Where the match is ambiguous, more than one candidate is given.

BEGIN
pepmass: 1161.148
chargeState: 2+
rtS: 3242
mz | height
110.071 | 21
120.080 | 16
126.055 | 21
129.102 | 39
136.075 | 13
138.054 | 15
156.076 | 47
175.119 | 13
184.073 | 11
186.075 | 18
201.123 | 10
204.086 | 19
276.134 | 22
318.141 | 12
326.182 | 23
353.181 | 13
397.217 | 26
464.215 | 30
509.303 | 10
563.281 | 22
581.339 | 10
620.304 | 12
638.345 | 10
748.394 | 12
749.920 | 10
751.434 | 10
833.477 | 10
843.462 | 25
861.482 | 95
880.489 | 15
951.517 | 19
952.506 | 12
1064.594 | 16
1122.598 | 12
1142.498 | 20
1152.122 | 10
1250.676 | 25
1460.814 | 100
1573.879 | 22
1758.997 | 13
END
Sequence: STFQVGKLPLGAAVEIEAIAGLH
P(correct): 99%
Mods: none | Monoisotopic mass: 2320.2791 Da | Cleavages seen: 13 of 22 | Taxon: Diaphorina citri
Fragment assignments: y1 156.076; y3 326.182; y4 397.217; y6 581.339; y9 952.506; y11 1122.598; y13 1250.676; y15 1460.814; y16 1573.879; y18 1758.997; b4 464.215; b5 563.281; b6 620.304; b7 748.394; b8 861.482; b15++ 749.920; b3-H2O 318.141; b8-H2O 843.462; precursor-H2O++ 1152.122; int. FQ 276.134; int. PLGAAV 509.303; Imm-H 110.071; Imm-F 120.080

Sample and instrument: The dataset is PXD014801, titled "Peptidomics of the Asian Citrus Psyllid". Sample species: Diaphorina citri. The peptides were measured without protease digestion. Spectra from Orbitrap Fusion Lumos.